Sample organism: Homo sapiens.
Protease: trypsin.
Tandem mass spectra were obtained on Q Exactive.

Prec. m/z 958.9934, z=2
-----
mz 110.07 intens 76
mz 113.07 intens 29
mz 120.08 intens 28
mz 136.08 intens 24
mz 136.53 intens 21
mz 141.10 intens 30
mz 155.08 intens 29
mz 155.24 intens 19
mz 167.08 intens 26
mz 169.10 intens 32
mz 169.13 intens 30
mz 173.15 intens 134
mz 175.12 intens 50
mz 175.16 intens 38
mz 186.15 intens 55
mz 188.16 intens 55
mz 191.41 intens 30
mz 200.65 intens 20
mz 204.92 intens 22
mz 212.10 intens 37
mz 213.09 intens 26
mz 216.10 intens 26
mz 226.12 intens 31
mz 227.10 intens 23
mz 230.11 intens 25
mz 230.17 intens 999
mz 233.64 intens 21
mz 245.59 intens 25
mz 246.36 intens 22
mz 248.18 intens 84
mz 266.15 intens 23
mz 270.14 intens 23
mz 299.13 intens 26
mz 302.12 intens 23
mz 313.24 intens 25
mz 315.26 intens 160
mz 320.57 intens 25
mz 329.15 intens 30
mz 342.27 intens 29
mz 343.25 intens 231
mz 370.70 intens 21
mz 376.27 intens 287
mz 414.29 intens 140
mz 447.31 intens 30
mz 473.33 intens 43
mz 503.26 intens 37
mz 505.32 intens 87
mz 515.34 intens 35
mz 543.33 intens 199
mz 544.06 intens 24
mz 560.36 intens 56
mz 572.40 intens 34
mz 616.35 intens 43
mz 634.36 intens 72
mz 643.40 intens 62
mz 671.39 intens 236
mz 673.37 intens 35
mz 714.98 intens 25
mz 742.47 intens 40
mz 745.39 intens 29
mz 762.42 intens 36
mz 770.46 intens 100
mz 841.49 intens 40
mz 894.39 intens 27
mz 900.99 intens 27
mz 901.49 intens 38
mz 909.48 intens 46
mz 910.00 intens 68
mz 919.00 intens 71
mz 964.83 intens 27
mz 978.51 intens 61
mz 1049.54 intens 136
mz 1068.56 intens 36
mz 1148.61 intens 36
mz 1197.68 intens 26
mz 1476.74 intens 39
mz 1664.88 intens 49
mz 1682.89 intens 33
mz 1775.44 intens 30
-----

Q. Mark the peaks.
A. 230.17 (cleaved tag) | 376.27 (y1) | 671.39 (b4) | 343.25 (b1) | 543.33 (b3) | 315.26 (a1) | 414.29 (b2) | 1049.54 (y7-H3PO4) | 770.46 (b5) | 505.32 (y2) | 634.36 (y3) | 910.00 (p-H3PO4++) | 643.40 (a4) | 978.51 (y6-H3PO4) | 909.48 (y5) | 616.35 (y3-H2O) | 841.49 (b6) | 742.47 (a5) | 1476.74 (y11-H3PO4) | 762.42 (y4) | 1148.61 (y8-H3PO4) | 515.34 (a3) | 329.15 (int. AEQ) | 745.39 (y4-NH3) | 120.08 (immonium F)

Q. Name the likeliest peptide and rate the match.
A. [+229.1629]-IAEQVAS[+79.9663]FQEEK[+229.1629]
Confidence: firm, 99%

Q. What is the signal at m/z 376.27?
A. At m/z 376.27: y1, corresponding to the last residue (K), charge 1+.

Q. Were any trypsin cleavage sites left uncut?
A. The peptide contains none.

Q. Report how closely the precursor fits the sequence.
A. The computed m/z is 958.9922; the error is therefore +1.3 ppm.

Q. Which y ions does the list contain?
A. y1, y2, y3, y4 and y5.